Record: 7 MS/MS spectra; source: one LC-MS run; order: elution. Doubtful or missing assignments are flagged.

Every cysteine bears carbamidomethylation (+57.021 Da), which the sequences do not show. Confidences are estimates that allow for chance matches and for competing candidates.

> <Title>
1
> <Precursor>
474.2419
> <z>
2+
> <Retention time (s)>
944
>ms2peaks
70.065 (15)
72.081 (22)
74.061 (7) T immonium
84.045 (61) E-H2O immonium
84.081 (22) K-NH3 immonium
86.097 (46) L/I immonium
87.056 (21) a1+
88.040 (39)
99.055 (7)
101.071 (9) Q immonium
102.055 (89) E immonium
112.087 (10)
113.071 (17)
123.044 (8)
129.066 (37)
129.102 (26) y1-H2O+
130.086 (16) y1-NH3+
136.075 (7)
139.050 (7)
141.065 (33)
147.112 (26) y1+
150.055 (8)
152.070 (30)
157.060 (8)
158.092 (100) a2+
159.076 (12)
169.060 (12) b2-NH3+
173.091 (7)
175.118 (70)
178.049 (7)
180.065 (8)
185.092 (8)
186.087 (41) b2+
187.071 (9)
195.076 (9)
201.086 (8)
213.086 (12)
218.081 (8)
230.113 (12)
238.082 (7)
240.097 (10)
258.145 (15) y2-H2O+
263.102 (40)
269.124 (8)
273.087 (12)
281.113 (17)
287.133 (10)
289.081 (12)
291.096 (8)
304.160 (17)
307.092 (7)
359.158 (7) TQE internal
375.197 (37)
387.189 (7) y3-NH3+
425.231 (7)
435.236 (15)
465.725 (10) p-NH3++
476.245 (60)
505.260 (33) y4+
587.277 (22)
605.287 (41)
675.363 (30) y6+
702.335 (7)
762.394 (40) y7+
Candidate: NASGITQEK
Conf.: confident, 99%
Calculated mass: 946.4720 Da; Neutral mass: 946.469 Da

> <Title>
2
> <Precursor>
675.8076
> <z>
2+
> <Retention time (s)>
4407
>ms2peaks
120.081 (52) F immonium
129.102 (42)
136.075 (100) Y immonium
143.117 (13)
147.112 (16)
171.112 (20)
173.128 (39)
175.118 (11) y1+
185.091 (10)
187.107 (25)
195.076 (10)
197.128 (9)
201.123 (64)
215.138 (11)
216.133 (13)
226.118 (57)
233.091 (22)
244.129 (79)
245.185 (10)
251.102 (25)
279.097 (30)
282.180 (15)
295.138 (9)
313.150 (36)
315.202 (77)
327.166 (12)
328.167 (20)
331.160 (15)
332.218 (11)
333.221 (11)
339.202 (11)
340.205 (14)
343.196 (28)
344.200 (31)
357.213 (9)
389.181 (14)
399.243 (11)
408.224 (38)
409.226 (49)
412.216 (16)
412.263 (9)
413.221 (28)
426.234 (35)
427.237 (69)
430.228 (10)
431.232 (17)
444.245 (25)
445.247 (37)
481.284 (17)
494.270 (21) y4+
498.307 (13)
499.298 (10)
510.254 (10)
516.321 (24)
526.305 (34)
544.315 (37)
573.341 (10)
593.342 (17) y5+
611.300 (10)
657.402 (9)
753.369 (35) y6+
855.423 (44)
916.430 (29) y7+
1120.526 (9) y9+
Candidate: ETGFYCVTAFR
Conf.: confident, 99%
Calculated mass: 1349.6074 Da; Neutral mass: 1349.601 Da

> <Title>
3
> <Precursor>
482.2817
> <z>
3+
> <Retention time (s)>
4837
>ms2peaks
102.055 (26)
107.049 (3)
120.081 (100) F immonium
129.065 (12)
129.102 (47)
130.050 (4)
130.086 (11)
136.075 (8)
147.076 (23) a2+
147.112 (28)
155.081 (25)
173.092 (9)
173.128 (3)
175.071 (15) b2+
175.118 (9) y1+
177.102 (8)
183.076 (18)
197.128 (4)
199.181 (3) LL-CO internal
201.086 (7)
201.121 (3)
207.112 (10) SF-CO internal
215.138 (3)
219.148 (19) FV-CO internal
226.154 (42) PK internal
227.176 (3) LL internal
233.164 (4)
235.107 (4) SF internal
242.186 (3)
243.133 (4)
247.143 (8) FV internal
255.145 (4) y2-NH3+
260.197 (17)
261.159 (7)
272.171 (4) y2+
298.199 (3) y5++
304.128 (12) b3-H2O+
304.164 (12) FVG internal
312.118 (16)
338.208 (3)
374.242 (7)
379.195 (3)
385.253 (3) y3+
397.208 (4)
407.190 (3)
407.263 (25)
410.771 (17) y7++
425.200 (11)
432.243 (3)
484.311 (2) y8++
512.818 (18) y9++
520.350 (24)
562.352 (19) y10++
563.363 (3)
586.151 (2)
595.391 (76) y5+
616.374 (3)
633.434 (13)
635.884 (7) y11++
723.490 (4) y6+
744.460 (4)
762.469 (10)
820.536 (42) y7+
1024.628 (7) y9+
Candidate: SSFVGFPKPLLPR
Conf.: confident, 99%
Calculated mass: 1443.8238 Da; Neutral mass: 1443.823 Da

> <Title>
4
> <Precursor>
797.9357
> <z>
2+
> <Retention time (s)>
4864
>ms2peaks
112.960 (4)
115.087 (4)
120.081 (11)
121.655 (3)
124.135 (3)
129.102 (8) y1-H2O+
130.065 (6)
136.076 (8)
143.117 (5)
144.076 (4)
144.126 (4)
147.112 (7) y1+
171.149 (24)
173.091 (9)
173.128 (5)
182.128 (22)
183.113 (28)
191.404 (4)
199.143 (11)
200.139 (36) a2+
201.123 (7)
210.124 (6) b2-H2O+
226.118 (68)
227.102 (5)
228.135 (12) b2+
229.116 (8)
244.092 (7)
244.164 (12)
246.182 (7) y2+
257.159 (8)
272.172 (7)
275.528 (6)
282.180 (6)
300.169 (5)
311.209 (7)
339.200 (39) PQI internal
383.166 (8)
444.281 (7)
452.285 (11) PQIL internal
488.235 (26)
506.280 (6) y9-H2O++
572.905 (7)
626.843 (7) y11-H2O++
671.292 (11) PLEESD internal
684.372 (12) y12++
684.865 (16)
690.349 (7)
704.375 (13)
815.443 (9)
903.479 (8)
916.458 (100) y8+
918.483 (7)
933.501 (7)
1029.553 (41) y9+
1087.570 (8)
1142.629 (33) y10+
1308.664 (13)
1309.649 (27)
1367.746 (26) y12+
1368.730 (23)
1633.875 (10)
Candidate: QVPQILPLEESDVK
Conf.: fairly confident, 90%
Calculated mass: 1593.8614 Da; Neutral mass: 1593.857 Da

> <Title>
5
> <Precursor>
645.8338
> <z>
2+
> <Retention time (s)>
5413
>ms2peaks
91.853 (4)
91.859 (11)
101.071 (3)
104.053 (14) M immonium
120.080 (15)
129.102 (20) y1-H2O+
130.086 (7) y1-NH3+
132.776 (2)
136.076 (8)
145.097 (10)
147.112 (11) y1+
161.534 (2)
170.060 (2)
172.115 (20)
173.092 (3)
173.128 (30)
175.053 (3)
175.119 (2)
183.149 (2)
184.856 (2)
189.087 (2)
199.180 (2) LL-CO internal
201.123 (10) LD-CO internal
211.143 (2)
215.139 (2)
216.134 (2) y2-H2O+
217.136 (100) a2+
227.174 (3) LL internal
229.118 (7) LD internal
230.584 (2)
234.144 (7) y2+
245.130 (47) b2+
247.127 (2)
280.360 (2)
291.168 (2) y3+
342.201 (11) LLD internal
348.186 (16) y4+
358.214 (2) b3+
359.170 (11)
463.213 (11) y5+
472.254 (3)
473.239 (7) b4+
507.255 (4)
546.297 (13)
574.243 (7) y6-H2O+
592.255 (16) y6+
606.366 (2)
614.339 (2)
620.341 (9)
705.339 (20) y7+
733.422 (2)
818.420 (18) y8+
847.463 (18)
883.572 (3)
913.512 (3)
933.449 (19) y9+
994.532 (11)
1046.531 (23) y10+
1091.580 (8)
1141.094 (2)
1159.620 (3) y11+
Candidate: MLLDLLEDGGSK
Conf.: confident, 99%
Calculated mass: 1289.6537 Da; Neutral mass: 1289.653 Da

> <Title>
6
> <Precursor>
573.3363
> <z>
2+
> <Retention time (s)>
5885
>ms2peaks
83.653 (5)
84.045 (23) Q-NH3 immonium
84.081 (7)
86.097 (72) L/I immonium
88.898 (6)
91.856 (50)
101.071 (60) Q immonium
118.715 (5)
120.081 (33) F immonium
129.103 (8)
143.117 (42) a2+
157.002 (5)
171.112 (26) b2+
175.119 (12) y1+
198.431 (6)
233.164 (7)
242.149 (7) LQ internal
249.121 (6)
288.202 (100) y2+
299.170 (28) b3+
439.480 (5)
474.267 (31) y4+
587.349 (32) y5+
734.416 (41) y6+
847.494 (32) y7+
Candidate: GLQLFIADLR
Conf.: confident, 99%
Calculated mass: 1144.6604 Da; Neutral mass: 1144.658 Da

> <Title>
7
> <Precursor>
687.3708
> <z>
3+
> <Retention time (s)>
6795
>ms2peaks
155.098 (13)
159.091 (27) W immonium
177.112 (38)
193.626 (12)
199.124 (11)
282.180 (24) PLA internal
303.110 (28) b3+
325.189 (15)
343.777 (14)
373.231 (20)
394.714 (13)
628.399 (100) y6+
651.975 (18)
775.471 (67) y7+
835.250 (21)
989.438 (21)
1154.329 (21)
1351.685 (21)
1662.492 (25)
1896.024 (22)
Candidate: AACLVQNGIATWFPLAVTK
Conf.: tentative, 60%
Neutral mass: 2059.091 Da

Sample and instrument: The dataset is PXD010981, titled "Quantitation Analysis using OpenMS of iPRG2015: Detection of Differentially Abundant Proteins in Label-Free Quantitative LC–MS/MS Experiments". The biological source of the sample is Saccharomyces cerevisiae. Benchmark study testing how statistical analysis affects the detection of differentially abundant proteins in label-free LC-MS/MS. Four samples with a constant yeast tryptic digest background were spiked with six proteins at different known amounts, and each sample was analysed in three acquisitions. This project holds the OpenMS analysis exported to mzTab. Digested with trypsin. Instrument: Q Exactive, HCD.